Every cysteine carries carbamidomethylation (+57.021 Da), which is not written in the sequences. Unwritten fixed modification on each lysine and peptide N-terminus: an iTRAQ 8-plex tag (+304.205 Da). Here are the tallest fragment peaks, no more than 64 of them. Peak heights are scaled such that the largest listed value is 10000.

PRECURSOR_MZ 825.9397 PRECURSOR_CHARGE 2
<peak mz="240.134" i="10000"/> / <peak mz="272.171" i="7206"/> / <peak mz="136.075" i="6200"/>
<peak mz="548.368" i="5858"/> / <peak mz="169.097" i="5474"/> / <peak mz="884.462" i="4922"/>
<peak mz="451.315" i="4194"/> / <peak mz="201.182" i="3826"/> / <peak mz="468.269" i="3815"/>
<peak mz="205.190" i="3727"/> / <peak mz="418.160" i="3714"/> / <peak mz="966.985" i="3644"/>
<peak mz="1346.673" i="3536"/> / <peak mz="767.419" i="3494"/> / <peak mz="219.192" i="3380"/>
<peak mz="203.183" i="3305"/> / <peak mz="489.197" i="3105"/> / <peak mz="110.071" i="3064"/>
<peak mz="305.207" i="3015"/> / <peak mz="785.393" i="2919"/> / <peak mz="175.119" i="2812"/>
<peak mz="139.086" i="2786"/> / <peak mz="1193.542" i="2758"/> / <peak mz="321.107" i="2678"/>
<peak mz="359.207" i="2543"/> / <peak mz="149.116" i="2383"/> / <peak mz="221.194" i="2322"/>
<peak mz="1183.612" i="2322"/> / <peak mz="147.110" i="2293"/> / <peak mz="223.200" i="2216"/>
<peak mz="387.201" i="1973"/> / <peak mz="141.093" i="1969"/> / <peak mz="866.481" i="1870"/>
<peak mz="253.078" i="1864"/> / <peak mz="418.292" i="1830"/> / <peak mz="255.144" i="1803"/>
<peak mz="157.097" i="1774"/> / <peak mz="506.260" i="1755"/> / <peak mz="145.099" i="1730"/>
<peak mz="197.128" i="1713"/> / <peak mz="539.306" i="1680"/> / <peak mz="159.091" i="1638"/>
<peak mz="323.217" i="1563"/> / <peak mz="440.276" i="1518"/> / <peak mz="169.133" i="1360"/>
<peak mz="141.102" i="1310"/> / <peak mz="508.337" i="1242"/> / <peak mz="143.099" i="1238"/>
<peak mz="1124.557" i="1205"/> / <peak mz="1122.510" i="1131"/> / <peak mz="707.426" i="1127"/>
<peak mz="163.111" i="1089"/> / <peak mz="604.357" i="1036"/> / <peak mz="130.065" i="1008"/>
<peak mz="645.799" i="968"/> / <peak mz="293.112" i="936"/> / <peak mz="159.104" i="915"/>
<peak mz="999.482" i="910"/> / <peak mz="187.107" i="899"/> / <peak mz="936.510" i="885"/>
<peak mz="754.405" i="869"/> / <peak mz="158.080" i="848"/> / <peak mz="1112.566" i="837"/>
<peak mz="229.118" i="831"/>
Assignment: YALDVPWTEPR [very strong, 99%]
Formula: C70[13C]7H115N18[15N]O21 | Precursor mass error: -4.3 ppm | Share of listed intensity explained: 28% | Bond coverage: 7 of 10 | Taxon: Penaeus vannamei | Cleavage: one end was not made by the enzyme | Stretches of unproven order: P6-E9
Marked peaks:
- y(1)+, 175.119
- y(2)+, 272.171
- y(6)+, 785.393
- y(7)+, 884.462
- y(8)+, 999.482
- y(9)+, 1112.566
- y(10)+, 1183.612
- b(1)+, 468.269
- b(2)+, 539.306
- b(4)+, 767.419
- b(5)+, 866.481
- y(2)-NH3+, 255.144
- a(1)+, 440.276
- imm Y, 136.075
- imm W, 159.091

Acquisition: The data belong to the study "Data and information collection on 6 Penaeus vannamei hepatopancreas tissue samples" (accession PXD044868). The sample was prepared from Penaeus vannamei. Sample conditions: material: hepatopancreas; treatment: white spot syndrome virus infection; time: 12 h post infection. Proteins were subjected to digestion with trypsin. Note that the instrument was Q Exactive HF.